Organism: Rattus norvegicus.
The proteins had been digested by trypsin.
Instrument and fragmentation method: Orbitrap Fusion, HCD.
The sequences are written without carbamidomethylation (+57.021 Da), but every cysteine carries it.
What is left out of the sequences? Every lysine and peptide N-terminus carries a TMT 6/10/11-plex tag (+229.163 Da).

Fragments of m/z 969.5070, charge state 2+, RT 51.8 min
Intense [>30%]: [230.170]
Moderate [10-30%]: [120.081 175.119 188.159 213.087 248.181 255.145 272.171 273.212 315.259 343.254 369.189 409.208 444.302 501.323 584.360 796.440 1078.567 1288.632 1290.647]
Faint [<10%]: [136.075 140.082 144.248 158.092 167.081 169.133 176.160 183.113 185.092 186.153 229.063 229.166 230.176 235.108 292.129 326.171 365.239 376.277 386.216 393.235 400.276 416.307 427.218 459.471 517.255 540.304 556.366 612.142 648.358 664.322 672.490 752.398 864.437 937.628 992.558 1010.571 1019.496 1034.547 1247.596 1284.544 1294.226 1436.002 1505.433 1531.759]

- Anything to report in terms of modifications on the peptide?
  Yes. Mods: oxidation on M4.

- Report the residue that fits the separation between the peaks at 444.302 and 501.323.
  It works out to 57.021, which fits glycine (G) (residue mass 57.021).

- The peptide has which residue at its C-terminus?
  That is arginine (R).

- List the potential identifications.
  LTGM[Oxidation]PDLTLSFMNPR (0.99)

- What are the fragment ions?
  175.119  y1
272.171  y2
386.216  y3
517.255  y4
664.322  y5
864.437  y7
1078.567  y9
1290.647  y11
343.254  b1
444.302  b2
501.323  b3
648.358  b4
158.092  y1-NH3
255.145  y2-NH3
369.189  y3-NH3
1531.759  y14-CH4SO
584.360  b4-CH4SO
796.440  b6-CH4SO
1010.571  b8-CH4SO
315.259  a1
416.307  a2
326.171  internal PDL
427.218  internal PDLT
540.304  internal PDLTL
120.081  imm F
230.170  cleaved tag

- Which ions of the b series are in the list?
  b1, b2, b3 and b4.

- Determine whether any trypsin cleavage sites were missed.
  None.

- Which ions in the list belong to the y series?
  y1, y2, y3, y4, y5, y7, y9 and y11.